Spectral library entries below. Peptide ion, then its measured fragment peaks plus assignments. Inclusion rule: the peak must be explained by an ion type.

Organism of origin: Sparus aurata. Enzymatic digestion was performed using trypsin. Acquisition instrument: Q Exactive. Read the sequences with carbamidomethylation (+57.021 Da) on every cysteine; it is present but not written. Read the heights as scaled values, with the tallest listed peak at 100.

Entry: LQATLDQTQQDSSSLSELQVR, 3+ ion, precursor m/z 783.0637
173.091 (rel. 5) [int. AT]
173.128 (rel. 10) [int. SL-CO]
175.070 (rel. 6) [int. SS]
175.118 (rel. 20) [y1]
183.112 (rel. 6) [int. SL-H2O]
187.143 (rel. 6) [int. TL-CO]
197.128 (rel. 7) [int. TL-H2O]
201.122 (rel. 9) [int. SL]
212.102 (rel. 6) [int. QT-H2O]
215.138 (rel. 8) [int. TL]
225.122 (rel. 11) [b2-NH3]
230.112 (rel. 9) [int. QT]
242.149 (rel. 48) [b2]
244.092 (rel. 17) [int. DQ]
274.186 (rel. 12) [y2]
313.185 (rel. 19) [b3]
372.149 (rel. 7) [int. QQD]
396.223 (rel. 12) [b4-H2O]
401.201 (rel. 5) [int. ATLD]
402.244 (rel. 18) [y3]
414.232 (rel. 10) [b4]
473.198 (rel. 7) [int. DQTQ]
509.306 (rel. 7) [b5-H2O]
515.328 (rel. 27) [y4]
527.316 (rel. 8) [b5]
642.341 (rel. 10) [b6]
644.370 (rel. 27) [y5]
665.830 (rel. 6) [y12-H2O++]
731.401 (rel. 100) [y6]
770.401 (rel. 7) [b7]
844.485 (rel. 37) [y7]
853.440 (rel. 6) [b8-H2O]
871.448 (rel. 5) [b8]
931.515 (rel. 41) [y8]
1018.549 (rel. 30) [y9]
1105.579 (rel. 27) [y10]
1220.607 (rel. 26) [y11]
1331.642 (rel. 5) [y12-NH3]
1348.665 (rel. 14) [y12]
Chance of being right: 99%

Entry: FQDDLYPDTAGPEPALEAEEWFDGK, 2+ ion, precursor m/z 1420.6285
204.133 (rel. 22) [y2]
276.133 (rel. 36) [b2]
314.134 (rel. 17) [int. PDT]
319.159 (rel. 20) [y3]
344.144 (rel. 48) [int. DDL]
359.118 (rel. 26) [int. QDD]
391.159 (rel. 14) [b3]
466.228 (rel. 16) [y4]
482.258 (rel. 15) [int. PALEA]
506.187 (rel. 34) [b4]
591.276 (rel. 21) [a5]
619.270 (rel. 19) [b5]
652.307 (rel. 29) [y5]
781.350 (rel. 19) [y6]
910.393 (rel. 14) [y7]
981.426 (rel. 25) [y8]
1110.475 (rel. 13) [y9]
1391.644 (rel. 49) [y12]
1392.644 (rel. 50) [y12 isotope]
1617.741 (rel. 18) [y14]
1618.741 (rel. 28) [y14 isotope]
1745.797 (rel. 18) [y16]
1846.840 (rel. 16) [y17]
1847.844 (rel. 21) [y17 isotope]
2040.912 (rel. 14) [y19-H2O]
2058.922 (rel. 100) [y19]
Chance of being right: 99%

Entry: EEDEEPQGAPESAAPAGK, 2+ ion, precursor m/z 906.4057
129.101 (rel. 13) [y1-H2O]
147.112 (rel. 10) [y1]
204.133 (rel. 15) [y2]
226.118 (rel. 21) [int. PQ]
227.102 (rel. 7) [int. EP]
241.080 (rel. 24) [b2-H2O]
245.076 (rel. 43) [int. ED]
259.091 (rel. 19) [b2]
283.139 (rel. 15) [int. PQG]
354.175 (rel. 32) [int. PQGA]
356.107 (rel. 33) [b3-H2O]
372.222 (rel. 80) [y4]
374.117 (rel. 34) [b3]
426.234 (rel. 9) [y5-NH3]
443.260 (rel. 21) [y5]
485.149 (rel. 13) [b4-H2O]
503.161 (rel. 7) [b4]
514.294 (rel. 7) [y6]
582.288 (rel. 9) [y13-NH3++]
590.799 (rel. 26) [y13++]
591.298 (rel. 33) [y13++ isotope]
601.325 (rel. 12) [y7]
827.420 (rel. 100) [y9]
898.451 (rel. 8) [y10]
955.481 (rel. 28) [y11]
985.369 (rel. 10) [b9]
1180.591 (rel. 94) [y13]
Chance of being right: 99%

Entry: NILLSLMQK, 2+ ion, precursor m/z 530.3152
84.044 (rel. 9) [Imm-Q-NH3]
84.081 (rel. 15) [Imm-K-NH3]
86.096 (rel. 100) [Imm-L/I]
87.055 (rel. 5) [a1]
101.071 (rel. 6) [Imm-Q]
104.053 (rel. 5) [Imm-M]
129.102 (rel. 18) [y1-H2O]
130.086 (rel. 11) [y1-NH3]
147.112 (rel. 17) [y1]
200.138 (rel. 53) [a2]
228.133 (rel. 15) [b2]
257.159 (rel. 3) [y2-H2O]
258.143 (rel. 5) [y2-NH3]
275.169 (rel. 5) [y2]
296.195 (rel. 4) [int. LLS-H2O]
314.205 (rel. 3) [int. LLS]
341.216 (rel. 5) [b3]
406.209 (rel. 5) [y3]
606.324 (rel. 8) [y5]
719.407 (rel. 10) [y6]
832.491 (rel. 13) [y7]
Chance of being right: 99%